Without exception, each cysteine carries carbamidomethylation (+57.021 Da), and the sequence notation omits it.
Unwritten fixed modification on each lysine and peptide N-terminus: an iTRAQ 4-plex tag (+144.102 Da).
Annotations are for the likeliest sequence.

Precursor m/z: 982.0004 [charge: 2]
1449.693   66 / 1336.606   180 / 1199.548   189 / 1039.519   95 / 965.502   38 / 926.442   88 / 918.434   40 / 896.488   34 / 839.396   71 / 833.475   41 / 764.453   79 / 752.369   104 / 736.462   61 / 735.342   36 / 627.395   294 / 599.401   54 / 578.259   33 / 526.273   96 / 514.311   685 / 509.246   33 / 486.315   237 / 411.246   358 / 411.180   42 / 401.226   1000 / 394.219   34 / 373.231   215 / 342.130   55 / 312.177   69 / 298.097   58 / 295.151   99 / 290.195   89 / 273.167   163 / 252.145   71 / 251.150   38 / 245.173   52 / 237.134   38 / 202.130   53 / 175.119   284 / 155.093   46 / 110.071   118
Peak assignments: 175.119 y1 +R, 312.177 y2 +H, 411.246 y3 +V, 526.273 y4 +D, 752.369 y6 +PE, 839.396 y7 +S, 1039.519 y9 +LS, 1199.548 y10 +C, 1336.606 y11 +H, 1449.693 y12 +L, 202.130 b1 +G, 273.167 b2 +A, 401.226 b3 +Q, 514.311 b4 +L, 627.395 b5 +L, 764.453 b6 +H, 295.151 y2-NH3, 394.219 y3-NH3, 509.246 y4-NH3, 735.342 y6-NH3, 245.173 a2, 373.231 a3, 486.315 a4, 599.401 a5, 736.462 a6, 237.134 internal VH, 251.150 internal LH, 298.097 internal HC, 342.130 internal PED, 411.180 internal LHC, 578.259 internal PEDVH, 110.071 immonium H
Top candidate: GAQLLHCLSSPEDVHR
Confidence: near certain
Other candidates: none
Modified residues: only the fixed ones
Matched intensity: 92%
Cleavages seen: 13 of 15
Protein: Zona pellucida sperm-binding protein 3 receptor (Zp3r, Q60736)
Position in protein: 523-538
Protein's organism: Mus musculus
Neutral mass: 1961.986 Da

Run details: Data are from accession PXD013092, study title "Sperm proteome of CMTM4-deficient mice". The sample was obtained from Mus musculus. Sample details: material: sperm; itraq mix: Cmtm4 knockout and wild type. Digestion enzyme: trypsin. Spectra were acquired on Q Exactive.